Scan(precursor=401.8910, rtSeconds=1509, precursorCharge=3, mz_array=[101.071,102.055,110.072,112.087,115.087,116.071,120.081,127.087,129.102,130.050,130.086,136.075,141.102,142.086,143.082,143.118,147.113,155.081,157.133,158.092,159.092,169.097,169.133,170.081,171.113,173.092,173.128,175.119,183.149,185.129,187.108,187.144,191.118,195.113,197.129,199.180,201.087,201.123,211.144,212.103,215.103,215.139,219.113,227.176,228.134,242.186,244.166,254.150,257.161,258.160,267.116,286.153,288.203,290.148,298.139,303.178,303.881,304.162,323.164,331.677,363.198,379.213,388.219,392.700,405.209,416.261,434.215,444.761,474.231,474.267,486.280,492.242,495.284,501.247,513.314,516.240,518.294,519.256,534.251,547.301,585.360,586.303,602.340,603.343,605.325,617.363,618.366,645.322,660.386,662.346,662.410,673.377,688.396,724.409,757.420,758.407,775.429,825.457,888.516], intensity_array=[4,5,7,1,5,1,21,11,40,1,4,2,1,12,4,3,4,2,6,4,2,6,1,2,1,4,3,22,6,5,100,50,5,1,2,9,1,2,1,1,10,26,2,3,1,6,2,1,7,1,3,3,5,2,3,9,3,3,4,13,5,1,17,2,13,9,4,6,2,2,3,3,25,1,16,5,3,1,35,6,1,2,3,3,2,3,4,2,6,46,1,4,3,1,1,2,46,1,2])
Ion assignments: 175.119: y1 +R, 304.162: y2 +E, 405.209: y3 +T, 534.251: y4 +E, 662.346: y5 +K, 331.677: y5++, 775.429: y6 +L, 388.219: y6++, 888.516: y7 +L, 444.761: y7++, 495.284: y8++ +T, 215.103: b2 +DV, 158.092: y1-NH3, 286.153: y2-H2O, 516.240: y4-H2O, 645.322: y5-NH3, 323.164: y5-NH3++, 757.420: y6-H2O, 758.407: y6-NH3, 379.213: y6-H2O++, 486.280: y8-H2O++, 298.139: b3-H2O, 187.108: a2, 173.128: internal-VT-CO, 187.144: internal-TL-CO, 197.129: internal-TL-H2O, 199.180: internal-LL-CO, 201.123: internal-VT, 215.139: internal-TL, 227.176: internal-LL, 242.186: internal-LK, 102.055: E immonium, 112.087: R-NH3 immonium
Match: DVTLLKETER 99%
Modified residues: none
Molecular formula: C51H90N14O19
Calculated monoisotopic mass: 1202.6507 Da
Matched intensity: 62%
Backbone bonds with an ion: 8 of 9
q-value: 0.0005
Protein: Microtubule-associated protein 4 (MAP4, P27816)
Protein positions: 347-356
Observed mass: 1202.651 Da

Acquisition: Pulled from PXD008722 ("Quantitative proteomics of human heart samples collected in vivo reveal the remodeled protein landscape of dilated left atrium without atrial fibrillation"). Sample species: Homo sapiens. Tissue homogenized, TCA precipitated, reduced/alkylated, Lys-C/trypsin in-solution digest, C18 SepPak desalting, high-pH reversed-phase prefractionation into 12 fractions; nano-LC C18 1 h gradient, Q Exactive HF, positive ESI, data-dependent Top12 HCD. Conditions of this sample: material: right atrium biopsy; clinical group: mitral valve regurgitation; fraction: 6. Digestion of the proteins employed trypsin. Acquired with HCD fragmentation.